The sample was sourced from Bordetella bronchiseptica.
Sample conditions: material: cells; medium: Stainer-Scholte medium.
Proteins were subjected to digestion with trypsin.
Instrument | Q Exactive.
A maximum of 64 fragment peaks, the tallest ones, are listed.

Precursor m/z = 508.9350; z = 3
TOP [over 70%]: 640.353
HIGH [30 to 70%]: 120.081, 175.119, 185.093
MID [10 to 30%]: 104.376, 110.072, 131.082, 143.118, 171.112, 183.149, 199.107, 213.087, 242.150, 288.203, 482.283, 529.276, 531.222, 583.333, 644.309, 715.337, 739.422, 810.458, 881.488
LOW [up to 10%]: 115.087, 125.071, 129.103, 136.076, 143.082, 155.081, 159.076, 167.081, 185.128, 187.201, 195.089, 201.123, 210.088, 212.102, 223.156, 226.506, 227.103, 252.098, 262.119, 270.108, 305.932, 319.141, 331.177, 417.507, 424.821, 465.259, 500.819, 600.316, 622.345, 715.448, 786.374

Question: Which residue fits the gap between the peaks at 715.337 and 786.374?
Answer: Observed difference: 71.037. Matching residue: alanine (A). Residue mass: 71.037.

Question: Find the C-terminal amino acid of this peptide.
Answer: Arginine, R.

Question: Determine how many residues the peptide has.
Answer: Its length is 16 residues.

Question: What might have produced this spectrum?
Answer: {"DPGGFGLAAVGTGHLR": 0.98}

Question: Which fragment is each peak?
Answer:
110.072	imm(H)
115.087	int AA-CO
120.081	imm(F)
131.082	int GT-CO
143.082	int AA
143.118	int GL-CO
155.081	int PG
159.076	int GT
171.112	int GL
175.119	y1
185.093	a2
185.128	int LA
195.089	int GH
212.102	int PGG
213.087	b2
242.150	int GLA
252.098	b3-H2O
262.119	int GGF
270.108	b3
288.203	y2
319.141	int GGFG
465.259	y4-NH3
482.283	y4
529.276	int PGGFGL
531.222	b6
583.333	y5
622.345	y6-H2O
640.353	y6
644.309	b7
715.337	b8
739.422	y7
786.374	b9
810.458	y8
881.488	y9

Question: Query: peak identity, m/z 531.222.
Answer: The signal at m/z 531.222 corresponds to b6, namely the first 6 residues (DPGGFG), charge 1+.

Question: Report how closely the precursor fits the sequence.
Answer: Against the calculated m/z of 508.9354, the error is -0.9 ppm.

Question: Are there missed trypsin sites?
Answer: None present.

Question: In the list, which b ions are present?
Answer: b2, b3, b6, b7, b8 and b9.